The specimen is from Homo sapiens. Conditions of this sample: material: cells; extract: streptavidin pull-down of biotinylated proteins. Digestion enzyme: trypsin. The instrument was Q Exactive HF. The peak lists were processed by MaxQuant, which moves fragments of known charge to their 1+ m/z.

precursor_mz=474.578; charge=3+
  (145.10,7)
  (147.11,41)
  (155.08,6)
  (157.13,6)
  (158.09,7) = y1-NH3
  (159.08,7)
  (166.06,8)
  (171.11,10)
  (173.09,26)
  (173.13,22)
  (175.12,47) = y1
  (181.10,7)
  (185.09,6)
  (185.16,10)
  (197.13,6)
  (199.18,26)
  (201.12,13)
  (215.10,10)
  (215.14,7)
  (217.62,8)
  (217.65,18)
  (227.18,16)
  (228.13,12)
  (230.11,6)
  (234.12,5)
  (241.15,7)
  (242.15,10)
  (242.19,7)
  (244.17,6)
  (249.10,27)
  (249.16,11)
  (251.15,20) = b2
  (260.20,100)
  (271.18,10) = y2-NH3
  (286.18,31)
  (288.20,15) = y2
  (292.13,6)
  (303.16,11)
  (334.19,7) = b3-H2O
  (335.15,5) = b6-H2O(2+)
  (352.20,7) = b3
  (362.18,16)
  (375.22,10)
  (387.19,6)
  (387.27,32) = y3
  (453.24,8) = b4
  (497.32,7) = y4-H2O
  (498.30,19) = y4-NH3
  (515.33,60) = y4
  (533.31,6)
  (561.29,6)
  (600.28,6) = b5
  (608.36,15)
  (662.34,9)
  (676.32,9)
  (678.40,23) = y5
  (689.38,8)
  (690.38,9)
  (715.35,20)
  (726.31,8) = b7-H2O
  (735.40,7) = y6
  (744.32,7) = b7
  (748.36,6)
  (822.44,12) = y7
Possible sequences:
1) IHTTM(ox)SGYQVLR, 99%
Chemical formula: C61H100N18O19S | Bond coverage: 10 of 11 | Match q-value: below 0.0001 | Protein's organism: Homo sapiens | Observed mass: 1420.712 Da | Order not fixed by the main ion series: I1-H2